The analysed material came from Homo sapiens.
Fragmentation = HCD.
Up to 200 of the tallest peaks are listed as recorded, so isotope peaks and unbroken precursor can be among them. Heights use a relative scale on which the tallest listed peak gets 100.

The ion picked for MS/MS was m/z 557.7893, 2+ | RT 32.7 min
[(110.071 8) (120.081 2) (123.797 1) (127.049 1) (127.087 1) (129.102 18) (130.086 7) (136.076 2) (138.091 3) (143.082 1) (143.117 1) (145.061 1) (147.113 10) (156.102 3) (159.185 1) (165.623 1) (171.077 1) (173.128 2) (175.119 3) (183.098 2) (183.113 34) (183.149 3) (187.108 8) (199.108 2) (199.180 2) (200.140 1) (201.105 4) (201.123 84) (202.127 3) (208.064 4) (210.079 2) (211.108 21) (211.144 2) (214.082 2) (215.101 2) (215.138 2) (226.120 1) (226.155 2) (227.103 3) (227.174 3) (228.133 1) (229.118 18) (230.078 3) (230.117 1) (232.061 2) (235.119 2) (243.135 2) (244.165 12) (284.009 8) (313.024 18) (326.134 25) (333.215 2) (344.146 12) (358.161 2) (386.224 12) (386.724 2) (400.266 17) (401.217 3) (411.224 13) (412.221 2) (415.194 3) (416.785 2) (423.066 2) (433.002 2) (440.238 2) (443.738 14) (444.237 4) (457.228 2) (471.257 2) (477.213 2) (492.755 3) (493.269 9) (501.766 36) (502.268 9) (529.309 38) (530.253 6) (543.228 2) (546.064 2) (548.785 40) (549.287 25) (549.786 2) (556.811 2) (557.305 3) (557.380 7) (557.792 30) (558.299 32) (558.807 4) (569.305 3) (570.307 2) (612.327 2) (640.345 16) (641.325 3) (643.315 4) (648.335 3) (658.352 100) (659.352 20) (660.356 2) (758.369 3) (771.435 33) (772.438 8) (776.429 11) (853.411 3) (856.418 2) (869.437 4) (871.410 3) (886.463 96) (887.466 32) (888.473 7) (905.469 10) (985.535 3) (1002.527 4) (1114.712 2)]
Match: EVDIEERPK
Estimated probability: 99%
Other contenders: none found
Modifications: none
Theoretical neutral mass: 1113.5666 Da
Mass error: -2.3 ppm
Protein's organism: Homo sapiens
Order not fixed by the main ion series: none
Assigned peaks: 129.102 [y1-H2O], 130.086 [y1-NH3], 147.113 [y1], 187.108 [VD-CO internal], 201.123 [a2], 202.127 [a2 isotope], 211.108 [b2-H2O], 215.101 [VD internal], 215.138 [IE-CO internal], 226.155 [y2-H2O], 229.118 [b2], 243.135 [IE internal], 244.165 [y2], 326.134 [b3-H2O], 344.146 [b3], 358.161 [DIE internal], 386.224 [y6++], 386.724 [y6++ isotope], 400.266 [y3], 415.194 [EER internal], 443.738 [y7++], 444.237 [y7++ isotope], 457.228 [b4], 493.269 [y8++], 529.309 [y4], 548.785 [parent-H2O++], 549.287 [parent-H2O++ isotope], 549.786 [parent-H2O++ 2nd isotope], 557.792 [parent++], 558.299 [parent++ isotope], 640.345 [y5-H2O], 641.325 [y5-NH3], 658.352 [y5], 659.352 [y5 isotope], 660.356 [y5 2nd isotope], 771.435 [y6], 772.438 [y6 isotope], 853.411 [b7-H2O], 869.437 [y7-NH3], 871.410 [b7], 886.463 [y7], 887.466 [y7 isotope], 888.473 [y7 2nd isotope], 985.535 [y8]